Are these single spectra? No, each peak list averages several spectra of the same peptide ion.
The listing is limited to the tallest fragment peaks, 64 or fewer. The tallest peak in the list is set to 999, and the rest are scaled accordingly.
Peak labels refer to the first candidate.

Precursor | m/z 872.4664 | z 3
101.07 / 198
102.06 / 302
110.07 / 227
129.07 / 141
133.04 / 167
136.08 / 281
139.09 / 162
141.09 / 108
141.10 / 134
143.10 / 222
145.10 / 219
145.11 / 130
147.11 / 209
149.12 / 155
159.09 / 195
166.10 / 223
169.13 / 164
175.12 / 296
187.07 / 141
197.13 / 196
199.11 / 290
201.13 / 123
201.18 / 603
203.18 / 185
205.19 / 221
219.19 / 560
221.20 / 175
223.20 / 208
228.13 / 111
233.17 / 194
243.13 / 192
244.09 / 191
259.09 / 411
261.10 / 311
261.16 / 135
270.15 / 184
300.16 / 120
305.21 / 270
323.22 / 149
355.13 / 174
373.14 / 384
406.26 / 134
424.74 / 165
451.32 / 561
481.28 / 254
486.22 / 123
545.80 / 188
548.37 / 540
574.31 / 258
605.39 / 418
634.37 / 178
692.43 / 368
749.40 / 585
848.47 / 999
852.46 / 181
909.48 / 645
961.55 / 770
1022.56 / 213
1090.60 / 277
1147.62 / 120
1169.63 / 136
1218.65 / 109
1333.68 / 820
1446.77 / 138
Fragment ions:
* 451.32 = y(1)
* 548.37 = y(2)
* 605.39 = y(3)
* 692.43 = y(4)
* 852.46 = y(5)
* 909.48 = y(6)
* 1022.56 = y(7)
* 1169.63 = y(8)
* 406.26 = b(1)
* 634.37 = b(3)
* 749.40 = b(4)
* 848.47 = b(5)
* 961.55 = b(6)
* 1090.60 = b(7)
* 1147.62 = b(8)
* 1218.65 = b(9)
* 1333.68 = b(10)
* 1446.77 = b(11)
* 101.07 = int. GA-28
* 129.07 = int. GA
* 187.07 = int. EG
* 233.17 = int. IF-28
* 243.13 = int. IE
* 244.09 = int. GAD
* 261.16 = int. IF
* 300.16 = int. IEG
* 373.14 = int. EGAD
* 102.06 = E immonium
* 133.04 = C(cam) immonium
* 305.21 = intact tag
Leading candidate: (itraq8)-TLDDVIEGADIFLGC(cam)SGPK(itraq8)
Chance of being right: 0.99
Backbone bonds with an ion: 17 of 18 | Source protein: NADP-dependent malic enzyme (maeB, P76558) | Position in protein: 249-267

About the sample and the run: organism=Escherichia coli. Dissociation method: HCD.